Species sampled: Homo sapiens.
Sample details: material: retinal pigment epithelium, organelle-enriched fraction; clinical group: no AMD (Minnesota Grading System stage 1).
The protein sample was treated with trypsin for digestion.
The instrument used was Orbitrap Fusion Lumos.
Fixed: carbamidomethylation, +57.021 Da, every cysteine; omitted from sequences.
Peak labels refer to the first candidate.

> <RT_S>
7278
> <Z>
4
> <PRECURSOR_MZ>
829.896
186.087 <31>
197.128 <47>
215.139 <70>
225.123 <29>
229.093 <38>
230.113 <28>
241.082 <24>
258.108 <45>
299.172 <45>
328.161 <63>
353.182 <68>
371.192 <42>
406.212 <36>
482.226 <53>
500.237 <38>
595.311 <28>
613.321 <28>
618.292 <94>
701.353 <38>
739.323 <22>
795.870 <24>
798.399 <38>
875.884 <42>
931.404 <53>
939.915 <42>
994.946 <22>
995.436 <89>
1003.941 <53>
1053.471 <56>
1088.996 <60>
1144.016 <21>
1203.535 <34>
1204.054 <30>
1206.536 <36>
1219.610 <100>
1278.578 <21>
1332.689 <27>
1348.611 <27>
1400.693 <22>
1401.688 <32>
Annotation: 186.087 [internal GQ], 215.139 [a2], 225.123 [b2-H2O], 230.113 [internal TQ], 258.108 [internal QE], 299.172 [internal LGQ], 353.182 [b3-H2O], 371.192 [b3], 406.212 [y3], 482.226 [b4-H2O], 500.237 [b4], 595.311 [b5-H2O], 613.321 [b5], 618.292 [y5], 739.323 [y13++], 795.870 [y14++], 798.399 [b7], 875.884 [y15++], 931.404 [y16-NH3++], 939.915 [y16++], 994.946 [y17-H2O++], 995.436 [y8-NH3], 1003.941 [y17++], 1053.471 [y18++], 1088.996 [y19++], 1144.016 [y20-H2O++], 1203.535 [y21++], 1206.536 [y10], 1348.611 [y12]
Peptide: EIQELGQLTQAVQQCIEAAGHEHQPDMQK
Estimated probability: 99%
Other contenders: none found
Modified residues: only the fixed ones
Explained intensity: 74%
Cleavages seen: 16 of 28
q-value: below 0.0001
Order taken from the database: E1-Q3, G6-Q7, T9-Q10, G20-Q24, P25-D26, M27-K29